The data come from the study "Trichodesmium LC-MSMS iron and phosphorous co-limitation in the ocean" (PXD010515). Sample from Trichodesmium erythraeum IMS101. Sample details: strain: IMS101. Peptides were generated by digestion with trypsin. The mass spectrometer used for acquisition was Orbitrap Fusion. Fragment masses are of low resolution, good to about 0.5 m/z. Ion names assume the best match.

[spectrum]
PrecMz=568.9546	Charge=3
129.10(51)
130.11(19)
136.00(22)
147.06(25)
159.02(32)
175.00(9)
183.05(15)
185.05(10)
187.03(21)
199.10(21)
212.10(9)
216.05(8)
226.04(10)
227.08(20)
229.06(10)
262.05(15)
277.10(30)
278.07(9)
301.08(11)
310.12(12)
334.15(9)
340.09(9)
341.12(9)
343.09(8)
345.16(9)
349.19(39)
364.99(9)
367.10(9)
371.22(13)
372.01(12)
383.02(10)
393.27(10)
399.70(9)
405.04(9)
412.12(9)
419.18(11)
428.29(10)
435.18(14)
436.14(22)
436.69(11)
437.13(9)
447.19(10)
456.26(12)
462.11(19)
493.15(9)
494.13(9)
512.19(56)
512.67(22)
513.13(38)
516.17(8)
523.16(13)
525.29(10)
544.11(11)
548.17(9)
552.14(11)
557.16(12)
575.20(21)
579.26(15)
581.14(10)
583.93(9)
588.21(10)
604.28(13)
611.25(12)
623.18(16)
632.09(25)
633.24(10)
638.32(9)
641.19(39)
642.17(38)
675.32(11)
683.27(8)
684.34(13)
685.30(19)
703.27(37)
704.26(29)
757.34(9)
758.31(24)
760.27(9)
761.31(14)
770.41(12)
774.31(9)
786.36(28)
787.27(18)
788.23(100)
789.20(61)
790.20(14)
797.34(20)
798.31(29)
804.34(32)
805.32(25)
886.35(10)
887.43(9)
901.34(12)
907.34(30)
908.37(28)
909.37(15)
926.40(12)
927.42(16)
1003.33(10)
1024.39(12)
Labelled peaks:
ion	m/z
y1-H2O	129.10
imm Y	136.00
y1	147.06
y2	262.05
y3	349.19
b4	462.11
y4	512.19
b5	575.20
y5-H2O	623.18
y5	641.19
b7	703.27
y13++	760.27
y6	788.23
y6 isotope	789.20
b8	804.34
y7	901.34
Proposed sequence: KGEFIGATIFEYSDK
Confidence: 99%
Mods: none | Molecular formula: C79H117N17O25 | Precursor error: +0.8 ppm | Backbone bonds with an ion: 11 of 14 | Source protein: Uncharacterized protein (Tery_2469, Q111Z5) | Residues: 177-191 | Species: Trichodesmium erythraeum | Neutral mass: 1703.842 Da